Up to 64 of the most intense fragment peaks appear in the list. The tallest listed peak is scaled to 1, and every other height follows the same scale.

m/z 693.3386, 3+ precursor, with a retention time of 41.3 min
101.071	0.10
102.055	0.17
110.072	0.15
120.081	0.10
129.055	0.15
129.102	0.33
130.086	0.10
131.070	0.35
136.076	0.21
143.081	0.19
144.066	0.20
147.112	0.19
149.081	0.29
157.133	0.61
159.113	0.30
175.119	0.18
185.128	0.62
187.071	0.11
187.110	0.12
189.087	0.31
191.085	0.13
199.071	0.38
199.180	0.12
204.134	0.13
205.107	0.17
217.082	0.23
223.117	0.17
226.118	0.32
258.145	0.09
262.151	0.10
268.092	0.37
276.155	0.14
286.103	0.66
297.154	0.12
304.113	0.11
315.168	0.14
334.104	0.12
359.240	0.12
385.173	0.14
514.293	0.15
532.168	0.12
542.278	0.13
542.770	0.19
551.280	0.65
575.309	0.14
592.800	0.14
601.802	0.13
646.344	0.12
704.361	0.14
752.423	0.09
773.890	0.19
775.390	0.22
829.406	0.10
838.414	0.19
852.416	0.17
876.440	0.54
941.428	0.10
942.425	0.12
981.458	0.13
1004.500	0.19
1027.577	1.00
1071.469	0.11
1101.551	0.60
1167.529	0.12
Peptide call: DTSVEGSEM(+15.99)VPGKVELQEK (90%)
Modified residues: oxidation on M9
Molecular formula: C86H144N22O35S
Theoretical neutral mass: 2076.9885 Da
Precursor error: +2.6 ppm
Source protein: Regulator of chromosome condensation (RCC1, P18754)
Species: Homo sapiens
Observed mass: 2076.994 Da
Order not fixed by the main ion series: D1-T2, G6-V10, P11-V14, E15-Q17
Annotated peaks:
- Imm-Q, 101.071
- Imm-E, 102.055
- y1-18, 129.102
- y1-17, 130.086
- y1, 147.112
- a2, 189.087
- b2-18, 199.071
- b2, 217.082
- y2-18, 258.145
- y2, 276.155
- b3-18, 286.103
- b3, 304.113
- b4-18, 385.173
- y9^2, 514.293
- y5, 646.344
- y14^2, 773.890
- y15-18^2, 829.406
- y15^2, 838.414
- y9, 1027.577

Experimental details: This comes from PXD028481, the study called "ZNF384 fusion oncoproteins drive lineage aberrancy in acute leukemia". Sample origin: Homo sapiens. Proteolysis: trypsin. Acquisition details: instrument Q Exactive, fragmentation HCD.